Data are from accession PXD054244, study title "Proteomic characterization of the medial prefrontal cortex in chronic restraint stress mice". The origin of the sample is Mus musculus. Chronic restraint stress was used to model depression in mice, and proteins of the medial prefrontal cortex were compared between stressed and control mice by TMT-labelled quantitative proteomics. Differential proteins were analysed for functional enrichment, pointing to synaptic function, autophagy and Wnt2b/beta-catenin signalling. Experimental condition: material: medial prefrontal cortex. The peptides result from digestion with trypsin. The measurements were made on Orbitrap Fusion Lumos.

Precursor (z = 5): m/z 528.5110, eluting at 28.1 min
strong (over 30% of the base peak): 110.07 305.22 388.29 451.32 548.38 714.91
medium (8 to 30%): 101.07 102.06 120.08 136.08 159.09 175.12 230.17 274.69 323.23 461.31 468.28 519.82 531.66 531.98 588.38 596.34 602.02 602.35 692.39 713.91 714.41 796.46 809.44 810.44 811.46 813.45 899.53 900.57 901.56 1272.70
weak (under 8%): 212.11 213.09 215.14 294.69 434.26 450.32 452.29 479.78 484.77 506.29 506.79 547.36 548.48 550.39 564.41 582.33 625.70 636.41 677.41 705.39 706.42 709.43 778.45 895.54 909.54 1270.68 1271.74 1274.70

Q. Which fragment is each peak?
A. 451.32 [y1], 548.38 [y2], 274.69 [y2++], 677.41 [y3], 468.28 [b1], 596.34 [b2], 709.43 [b3], 796.46 [b4], 909.54 [b5], 531.66 [b8+++], 602.02 [b10+++], 625.70 [b11+++], 778.45 [b4-H2O], 212.11 [internal NP], 101.07 [imm. Q], 102.06 [imm. E], 110.07 [imm. H], 136.08 [imm. Y], 305.22 [intact tag], 602.35 [b10+++ M+1]

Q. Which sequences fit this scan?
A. [TMTpro]-YQLSIHK[TMTpro]NPNASEPK[TMTpro]
Certainty: confident